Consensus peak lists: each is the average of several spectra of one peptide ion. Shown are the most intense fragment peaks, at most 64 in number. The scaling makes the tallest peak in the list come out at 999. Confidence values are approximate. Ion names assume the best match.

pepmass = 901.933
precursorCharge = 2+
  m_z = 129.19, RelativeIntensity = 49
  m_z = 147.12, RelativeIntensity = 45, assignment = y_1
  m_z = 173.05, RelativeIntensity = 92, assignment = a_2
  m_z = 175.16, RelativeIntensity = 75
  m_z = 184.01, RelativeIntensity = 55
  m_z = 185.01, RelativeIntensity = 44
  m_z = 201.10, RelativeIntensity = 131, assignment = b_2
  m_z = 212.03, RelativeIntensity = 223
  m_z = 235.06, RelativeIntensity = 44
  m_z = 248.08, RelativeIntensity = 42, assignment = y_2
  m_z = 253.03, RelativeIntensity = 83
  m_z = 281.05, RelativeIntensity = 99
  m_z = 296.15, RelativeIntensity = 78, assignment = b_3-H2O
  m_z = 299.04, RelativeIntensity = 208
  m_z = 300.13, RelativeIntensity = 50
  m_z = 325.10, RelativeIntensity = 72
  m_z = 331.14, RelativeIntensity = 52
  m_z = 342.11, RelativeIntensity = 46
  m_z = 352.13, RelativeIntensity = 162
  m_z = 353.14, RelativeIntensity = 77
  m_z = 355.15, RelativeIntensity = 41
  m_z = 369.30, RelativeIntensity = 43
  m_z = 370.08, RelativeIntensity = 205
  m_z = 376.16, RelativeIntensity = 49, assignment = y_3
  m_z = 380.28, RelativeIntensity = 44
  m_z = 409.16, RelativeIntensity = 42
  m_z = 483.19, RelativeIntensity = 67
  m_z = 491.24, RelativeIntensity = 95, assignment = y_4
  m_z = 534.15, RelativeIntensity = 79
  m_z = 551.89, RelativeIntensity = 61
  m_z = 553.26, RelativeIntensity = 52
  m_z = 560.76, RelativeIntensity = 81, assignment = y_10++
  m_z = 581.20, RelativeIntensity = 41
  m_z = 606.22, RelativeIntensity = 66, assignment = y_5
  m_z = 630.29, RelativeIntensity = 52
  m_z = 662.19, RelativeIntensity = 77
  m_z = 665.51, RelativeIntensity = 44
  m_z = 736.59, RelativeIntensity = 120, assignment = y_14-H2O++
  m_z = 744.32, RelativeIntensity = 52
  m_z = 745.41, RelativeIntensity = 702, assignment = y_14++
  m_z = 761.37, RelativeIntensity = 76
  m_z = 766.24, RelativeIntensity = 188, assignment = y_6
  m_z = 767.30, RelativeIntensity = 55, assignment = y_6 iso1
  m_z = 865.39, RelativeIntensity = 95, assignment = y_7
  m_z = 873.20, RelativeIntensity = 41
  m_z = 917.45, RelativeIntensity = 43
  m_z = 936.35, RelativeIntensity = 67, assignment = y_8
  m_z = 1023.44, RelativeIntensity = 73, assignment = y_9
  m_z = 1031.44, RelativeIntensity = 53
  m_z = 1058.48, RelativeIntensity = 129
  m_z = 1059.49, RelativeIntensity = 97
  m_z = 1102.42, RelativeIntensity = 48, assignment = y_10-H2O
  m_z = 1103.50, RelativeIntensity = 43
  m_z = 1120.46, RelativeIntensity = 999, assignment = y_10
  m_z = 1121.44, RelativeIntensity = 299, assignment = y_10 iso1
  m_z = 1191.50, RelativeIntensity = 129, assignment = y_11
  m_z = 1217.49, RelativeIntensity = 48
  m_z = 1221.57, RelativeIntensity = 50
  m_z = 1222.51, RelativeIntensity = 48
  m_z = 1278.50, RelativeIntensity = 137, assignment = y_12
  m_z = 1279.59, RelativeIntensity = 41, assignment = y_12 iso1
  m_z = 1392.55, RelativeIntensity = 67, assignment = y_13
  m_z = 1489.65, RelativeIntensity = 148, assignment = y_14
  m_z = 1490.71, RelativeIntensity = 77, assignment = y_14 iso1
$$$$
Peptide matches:
#1 ISIPNSAPSAVC(cam)DDQTK (confidence 0.99)
Mods: carbamidomethylation on C12; Molecular formula: C74H123N21O29S; Bond coverage: 15 of 16; Residues the ladder does not order: I1-S2

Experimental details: Species sampled: Zea mays. Fragmentation | HCD. Expect fragment mass errors of up to 0.5 m/z.